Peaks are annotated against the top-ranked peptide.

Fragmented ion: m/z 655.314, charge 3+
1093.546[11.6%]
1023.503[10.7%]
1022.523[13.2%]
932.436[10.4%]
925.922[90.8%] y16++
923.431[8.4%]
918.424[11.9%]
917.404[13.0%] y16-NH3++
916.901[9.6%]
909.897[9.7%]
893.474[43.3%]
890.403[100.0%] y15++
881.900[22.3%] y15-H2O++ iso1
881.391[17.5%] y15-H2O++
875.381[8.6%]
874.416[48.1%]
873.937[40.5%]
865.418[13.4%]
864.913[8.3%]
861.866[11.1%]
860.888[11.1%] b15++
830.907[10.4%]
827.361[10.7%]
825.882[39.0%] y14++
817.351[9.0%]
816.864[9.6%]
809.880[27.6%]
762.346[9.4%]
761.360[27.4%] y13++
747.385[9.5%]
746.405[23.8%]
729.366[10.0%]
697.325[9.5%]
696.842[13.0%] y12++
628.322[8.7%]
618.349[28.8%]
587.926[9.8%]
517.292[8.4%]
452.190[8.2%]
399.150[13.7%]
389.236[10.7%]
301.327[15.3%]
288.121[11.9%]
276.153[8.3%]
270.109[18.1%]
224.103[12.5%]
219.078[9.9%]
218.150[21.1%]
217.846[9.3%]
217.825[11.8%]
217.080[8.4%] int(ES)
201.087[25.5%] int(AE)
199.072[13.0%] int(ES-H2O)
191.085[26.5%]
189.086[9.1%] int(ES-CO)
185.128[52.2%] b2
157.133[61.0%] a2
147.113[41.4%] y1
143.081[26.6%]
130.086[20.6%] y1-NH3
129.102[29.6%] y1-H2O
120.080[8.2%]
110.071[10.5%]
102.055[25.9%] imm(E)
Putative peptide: LAEEESCREDVTRVCPK (prob. 0.90)
Calculated monoisotopic mass: 1962.9139 Da | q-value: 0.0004 | Source protein: Golgi apparatus protein 1 (Glg1, Q61543) | Species: Mus musculus | Precursor neutral mass: 1962.920 Da | Order not fixed by the main ion series: S6-C15

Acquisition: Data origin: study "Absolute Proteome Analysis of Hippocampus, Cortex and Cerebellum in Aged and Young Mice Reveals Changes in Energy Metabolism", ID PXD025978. The material is from Mus musculus. Sample conditions: strain: C57BL/10J; extract: SDS lysate, MED FASP LysC and trypsin digest. The proteins underwent trypsin digestion. Which instrument and fragmentation? Q Exactive HF and HCD.